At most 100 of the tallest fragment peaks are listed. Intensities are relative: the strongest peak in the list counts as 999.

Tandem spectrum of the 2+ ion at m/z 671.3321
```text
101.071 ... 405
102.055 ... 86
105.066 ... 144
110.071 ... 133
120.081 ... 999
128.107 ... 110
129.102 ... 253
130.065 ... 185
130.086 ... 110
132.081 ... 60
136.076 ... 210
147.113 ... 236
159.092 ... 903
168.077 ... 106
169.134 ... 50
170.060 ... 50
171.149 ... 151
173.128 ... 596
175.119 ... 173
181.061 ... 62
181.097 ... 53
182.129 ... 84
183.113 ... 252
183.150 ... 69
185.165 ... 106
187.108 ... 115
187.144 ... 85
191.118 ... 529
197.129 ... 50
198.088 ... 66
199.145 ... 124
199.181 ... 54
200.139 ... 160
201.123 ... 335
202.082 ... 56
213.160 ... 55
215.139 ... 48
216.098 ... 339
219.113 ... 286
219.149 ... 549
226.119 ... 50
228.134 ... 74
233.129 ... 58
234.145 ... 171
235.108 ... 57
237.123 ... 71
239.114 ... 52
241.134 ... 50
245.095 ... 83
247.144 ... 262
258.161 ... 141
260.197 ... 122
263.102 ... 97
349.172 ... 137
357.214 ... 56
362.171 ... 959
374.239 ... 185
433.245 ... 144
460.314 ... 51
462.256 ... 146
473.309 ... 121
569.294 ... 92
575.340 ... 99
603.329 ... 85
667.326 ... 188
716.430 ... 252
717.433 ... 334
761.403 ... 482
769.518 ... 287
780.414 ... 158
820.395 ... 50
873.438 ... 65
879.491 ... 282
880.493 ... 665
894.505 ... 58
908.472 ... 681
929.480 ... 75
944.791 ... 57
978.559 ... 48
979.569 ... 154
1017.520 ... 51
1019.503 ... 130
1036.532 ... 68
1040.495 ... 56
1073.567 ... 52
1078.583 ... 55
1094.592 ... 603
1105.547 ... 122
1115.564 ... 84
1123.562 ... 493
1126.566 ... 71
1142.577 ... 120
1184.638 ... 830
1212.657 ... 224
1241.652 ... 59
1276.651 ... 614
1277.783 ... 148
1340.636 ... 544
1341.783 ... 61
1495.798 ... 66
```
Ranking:
* AFSQFGEILDSK 90%
PTMs: none
Precursor error: -8.6 ppm
Intensity explained: 27%
Bonds covered: 9 of 11
From protein: Glycine-rich RNA-binding protein-like (LOC104224659, Q40426)
Stretches of unproven order: A1-F2, G6-E7
Fragment ions: immonium Q (101.071) | immonium E (102.055) | immonium F (120.081) | y1-H2O (129.102) | y1-NH3 (130.086) | y1 (147.113) | a2 (191.118) | b2 (219.113) | y2 (234.145) | y3 (349.172) | y4 (462.256) | y5 (575.340) | y7 (761.403) | y8 (908.472) | y9-NH3 (1019.503) | y9 (1036.532) | y10-H2O (1105.547) | y10 (1123.562)

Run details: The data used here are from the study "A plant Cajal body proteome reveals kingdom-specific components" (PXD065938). The sample originates from Nicotiana benthamiana. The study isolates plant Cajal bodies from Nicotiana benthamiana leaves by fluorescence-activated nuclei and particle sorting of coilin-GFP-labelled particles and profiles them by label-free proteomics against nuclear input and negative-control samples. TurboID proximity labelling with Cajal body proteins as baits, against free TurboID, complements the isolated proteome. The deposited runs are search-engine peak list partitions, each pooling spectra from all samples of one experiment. The sample: material: leaf nuclear fractions and isolated Cajal bodies; extract: fluorescence-activated sorted nuclei and particles, crosslink reversed; method: label-free, Orbitrap Exploris 480, top20 HCD; pooled peak list. Proteins were cut into peptides with trypsin. Processing: isotope clusters collapsed and converted to charge 1; other peaks left as measured.